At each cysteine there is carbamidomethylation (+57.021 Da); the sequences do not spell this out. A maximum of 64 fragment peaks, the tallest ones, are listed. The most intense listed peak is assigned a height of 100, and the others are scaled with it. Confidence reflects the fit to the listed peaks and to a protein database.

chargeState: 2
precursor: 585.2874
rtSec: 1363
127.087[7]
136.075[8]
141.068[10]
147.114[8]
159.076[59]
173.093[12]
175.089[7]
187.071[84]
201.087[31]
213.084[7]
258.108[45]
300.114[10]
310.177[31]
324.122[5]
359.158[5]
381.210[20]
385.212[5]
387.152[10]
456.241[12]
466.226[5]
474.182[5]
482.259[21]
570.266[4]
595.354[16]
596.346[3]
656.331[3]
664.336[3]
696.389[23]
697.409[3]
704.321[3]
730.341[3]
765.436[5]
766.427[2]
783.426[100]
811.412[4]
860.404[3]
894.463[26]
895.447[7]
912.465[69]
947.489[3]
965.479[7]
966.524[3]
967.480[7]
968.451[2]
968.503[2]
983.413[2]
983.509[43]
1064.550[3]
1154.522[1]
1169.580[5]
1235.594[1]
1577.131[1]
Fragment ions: y1 +K (147.114), y2 +Y (310.177), y3 +A (381.210), y4 +T (482.259), y5 +L (595.354), y6 +T (696.389), y7 +S (783.426), y8 +E (912.465), y9 +A (983.509), b2 +DA (187.071), b3 +A (258.108), b4 +E (387.152), b5 +S (474.182), b9 (860.404), y8-H2O (894.463), y8-NH3 (895.447), y9-H2O (965.479), a2 (159.076), a4 (359.158), internal TA (173.093), internal AE (201.087), immonium Y (136.075)
Putative peptide: DAAESTLTAYK
Match confidence: 99%
Close rivals: none close
Modified residues: none | Monoisotopic mass: 1168.5612 Da | Precursor mass error: -0.8 ppm | Bonds covered: 9 of 10 | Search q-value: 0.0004 | From protein: 14-3-3-like protein A-like (1433, I1SUZ0) | Species: Cicer arietinum

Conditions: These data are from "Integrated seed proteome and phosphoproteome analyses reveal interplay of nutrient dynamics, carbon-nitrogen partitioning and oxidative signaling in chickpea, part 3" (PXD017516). The sample comes from Cicer arietinum. Enzyme used for proteolysis: trypsin. The instrument in this experiment was TripleTOF 6600.